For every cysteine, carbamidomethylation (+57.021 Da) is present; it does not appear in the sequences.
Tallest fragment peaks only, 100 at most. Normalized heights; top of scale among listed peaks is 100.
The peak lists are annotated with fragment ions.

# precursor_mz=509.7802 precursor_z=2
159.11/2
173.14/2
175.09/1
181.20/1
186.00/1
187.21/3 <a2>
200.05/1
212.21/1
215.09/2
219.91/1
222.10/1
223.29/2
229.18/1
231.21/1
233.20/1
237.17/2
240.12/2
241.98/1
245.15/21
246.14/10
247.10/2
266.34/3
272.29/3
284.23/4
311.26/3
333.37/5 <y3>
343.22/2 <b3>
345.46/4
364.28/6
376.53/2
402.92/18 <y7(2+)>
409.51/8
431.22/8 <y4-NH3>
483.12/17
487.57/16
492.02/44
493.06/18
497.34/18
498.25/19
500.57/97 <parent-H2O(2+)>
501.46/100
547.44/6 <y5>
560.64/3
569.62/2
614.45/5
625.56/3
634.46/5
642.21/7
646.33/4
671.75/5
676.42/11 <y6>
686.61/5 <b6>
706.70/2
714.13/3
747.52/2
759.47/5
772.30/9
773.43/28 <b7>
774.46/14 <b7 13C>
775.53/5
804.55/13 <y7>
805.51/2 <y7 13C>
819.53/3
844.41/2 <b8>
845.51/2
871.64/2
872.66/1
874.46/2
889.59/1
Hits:
* TIKEVDSAR	fairly high
Modified residues: none; Theoretical neutral mass: 1017.5455 Da; Precursor mass error: +0.4 ppm; Explained intensity: 35%; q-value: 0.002; Protein match: Fanconi anemia group J protein (BRIP1, Q9BX63); Location: 1175-1183; Order taken from the database: T1-I2, V5-D6

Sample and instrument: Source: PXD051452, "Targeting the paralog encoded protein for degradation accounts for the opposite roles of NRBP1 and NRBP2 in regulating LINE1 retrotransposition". Sample species: Homo sapiens. Conditions of this sample: strain: MCF-7; material: cells; extract: immunoprecipitate, in-gel trypsin digest. Peptides were produced with trypsin as the protease. MS2 resolution: low (0.5 m/z tolerance).